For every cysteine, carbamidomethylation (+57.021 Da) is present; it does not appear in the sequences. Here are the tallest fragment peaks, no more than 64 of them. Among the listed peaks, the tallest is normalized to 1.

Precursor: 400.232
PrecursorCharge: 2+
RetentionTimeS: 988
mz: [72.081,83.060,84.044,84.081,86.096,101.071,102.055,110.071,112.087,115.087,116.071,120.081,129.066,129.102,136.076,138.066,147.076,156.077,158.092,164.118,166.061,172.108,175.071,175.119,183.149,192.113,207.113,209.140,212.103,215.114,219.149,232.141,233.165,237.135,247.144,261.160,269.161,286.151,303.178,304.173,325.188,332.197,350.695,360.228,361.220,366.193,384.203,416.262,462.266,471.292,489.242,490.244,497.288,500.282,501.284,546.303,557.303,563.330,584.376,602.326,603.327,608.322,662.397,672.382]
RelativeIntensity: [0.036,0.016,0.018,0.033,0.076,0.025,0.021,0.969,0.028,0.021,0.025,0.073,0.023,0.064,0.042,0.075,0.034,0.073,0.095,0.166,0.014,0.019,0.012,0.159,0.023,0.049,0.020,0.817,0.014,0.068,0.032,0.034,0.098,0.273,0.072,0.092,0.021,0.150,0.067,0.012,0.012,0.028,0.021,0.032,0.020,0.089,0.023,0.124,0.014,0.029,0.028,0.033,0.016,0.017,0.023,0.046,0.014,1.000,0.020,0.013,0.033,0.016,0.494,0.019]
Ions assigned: y1 = 175.119 | y2 = 232.141 | y3 = 303.178 | y4 = 416.262 | y5 = 563.330 | y6 = 662.397 | b2 = 237.135 | b3 = 384.203 | b4 = 497.288 | y1-NH3 = 158.092 | y2-NH3 = 215.114 | y3-NH3 = 286.151 | y5-NH3 = 546.303 | b3-H2O = 366.193 | b6-H2O^2 = 304.173 | a2 = 209.140 | int AG-CO = 101.071 | int AG = 129.066 | int VF-CO = 219.149 | int FI-CO = 233.165 | int VF = 247.144 | int FI = 261.160 | int FIA = 332.197 | int VFI = 360.228 | imm(V) = 72.081 | imm(L/I) = 86.096 | imm(H) = 110.071 | imm(R-NH3) = 112.087 | imm(F) = 120.081
Sequence: HVFIAGR
Estimated confidence: 99%
Calculated monoisotopic mass: 798.4501 Da
Bond coverage: 6 of 6
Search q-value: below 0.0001

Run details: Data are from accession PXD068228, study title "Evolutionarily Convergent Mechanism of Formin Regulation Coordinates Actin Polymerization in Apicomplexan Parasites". Sample origin: Toxoplasma gondii ME49. Recorded for this sample: strain: ME49; extract: in-gel tryptic digest. Peptides were produced with trypsin as the protease. Source instrument: Orbitrap Eclipse.